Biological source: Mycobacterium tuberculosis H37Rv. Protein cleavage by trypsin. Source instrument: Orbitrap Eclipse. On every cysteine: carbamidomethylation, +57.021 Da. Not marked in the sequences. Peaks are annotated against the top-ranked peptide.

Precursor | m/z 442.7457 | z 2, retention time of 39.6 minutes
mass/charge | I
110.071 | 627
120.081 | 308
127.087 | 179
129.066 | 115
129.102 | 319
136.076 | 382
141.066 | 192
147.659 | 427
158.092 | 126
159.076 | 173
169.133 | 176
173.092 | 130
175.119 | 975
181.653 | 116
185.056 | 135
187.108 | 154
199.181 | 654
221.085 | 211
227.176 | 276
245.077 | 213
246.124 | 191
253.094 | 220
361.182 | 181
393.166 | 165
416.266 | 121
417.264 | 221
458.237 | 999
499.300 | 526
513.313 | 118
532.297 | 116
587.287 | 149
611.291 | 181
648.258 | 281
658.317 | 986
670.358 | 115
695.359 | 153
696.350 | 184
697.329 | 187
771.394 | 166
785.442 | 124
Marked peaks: 175.119 [y1 +R], 361.182 [y3 +GE], 458.237 [y4 +P], 658.317 [y6 +AE], 771.394 [y7 +L], 227.176 [b2 +LL], 158.092 [y1-NH3], 199.181 [a2]
Putative peptide: LLAEPGER [99%]
Mods: none
Calculated monoisotopic mass: 883.4763 Da
Precursor mass error: +0.6 ppm
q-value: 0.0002
From protein: Uncharacterized protein Rv2047c (Rv2047c, P9WIH5)
Organism: Mycobacterium tuberculosis
Observed mass: 883.477 Da